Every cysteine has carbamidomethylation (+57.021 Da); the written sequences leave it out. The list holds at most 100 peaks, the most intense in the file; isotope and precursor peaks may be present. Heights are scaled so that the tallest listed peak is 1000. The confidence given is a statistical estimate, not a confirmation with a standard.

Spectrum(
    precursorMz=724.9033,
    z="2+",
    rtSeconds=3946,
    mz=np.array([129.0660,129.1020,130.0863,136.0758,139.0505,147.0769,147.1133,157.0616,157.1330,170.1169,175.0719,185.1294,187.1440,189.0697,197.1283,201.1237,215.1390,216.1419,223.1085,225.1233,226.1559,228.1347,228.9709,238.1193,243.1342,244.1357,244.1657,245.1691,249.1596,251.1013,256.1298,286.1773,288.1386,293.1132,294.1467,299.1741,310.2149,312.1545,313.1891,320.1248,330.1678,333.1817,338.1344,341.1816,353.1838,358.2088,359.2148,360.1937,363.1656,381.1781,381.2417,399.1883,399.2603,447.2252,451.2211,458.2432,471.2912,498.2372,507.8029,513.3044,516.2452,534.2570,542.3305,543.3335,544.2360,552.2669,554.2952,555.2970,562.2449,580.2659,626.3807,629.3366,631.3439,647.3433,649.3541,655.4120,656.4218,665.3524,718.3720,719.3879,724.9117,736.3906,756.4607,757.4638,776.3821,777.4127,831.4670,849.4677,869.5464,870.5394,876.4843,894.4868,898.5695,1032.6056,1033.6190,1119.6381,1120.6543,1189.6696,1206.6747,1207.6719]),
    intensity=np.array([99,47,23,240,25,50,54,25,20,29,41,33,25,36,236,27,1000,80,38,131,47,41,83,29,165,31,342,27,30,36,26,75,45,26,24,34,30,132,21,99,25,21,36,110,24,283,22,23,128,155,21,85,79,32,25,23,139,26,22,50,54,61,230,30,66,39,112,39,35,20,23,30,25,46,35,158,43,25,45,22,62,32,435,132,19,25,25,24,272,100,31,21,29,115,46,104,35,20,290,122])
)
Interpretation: EISSYITLALNPK - very strong, 99%
Explained intensity: 71%
Bonds covered: 11 of 12
Precursor neutral mass: 1447.792 Da
Order taken from the database: E1-I2
Fragment annotation:
129.1020,y1-H2O
130.0863,y1-NH3
136.0758,immonium Y
147.0769,int. SS-CO
147.1133,y1
157.0616,int. SS-H2O
157.1330,int. LA-CO
175.0719,int. SS
185.1294,int. LA
201.1237,int. IS
215.1390,a2
216.1419,a2 M+1
223.1085,int. SY-CO
225.1233,b2-H2O
226.1559,y2-H2O
228.1347,int. LN
243.1342,b2
244.1357,b2 M+1
244.1657,y2
245.1691,y2 M+1
251.1013,int. SY
286.1773,int. TLA
299.1741,int. ALN
312.1545,b3-H2O
320.1248,int. SSY-H2O
330.1678,b3
338.1344,int. SSY
341.1816,y3-NH3
358.2088,y3
359.2148,y3 M+1
399.1883,b4-H2O
399.2603,int. ITLA
451.2211,int. ISSY
471.2912,y4
507.8029,y9-H2O++
542.3305,y5
543.3335,y5 M+1
552.2669,a5
562.2449,b5-H2O
580.2659,b5
655.4120,y6
756.4607,y7
757.4638,y7 M+1
776.3821,b7-H2O
869.5464,y8
1032.6056,y9
1119.6381,y10
1206.6747,y11
1207.6719,y11 M+1

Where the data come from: Sample details: organism: Metallosphaera javensis; material: whole cells; treatment: none (host monoculture). enzyme=trypsin. The spectra come from Orbitrap Exploris 480, and fragmentation was by HCD.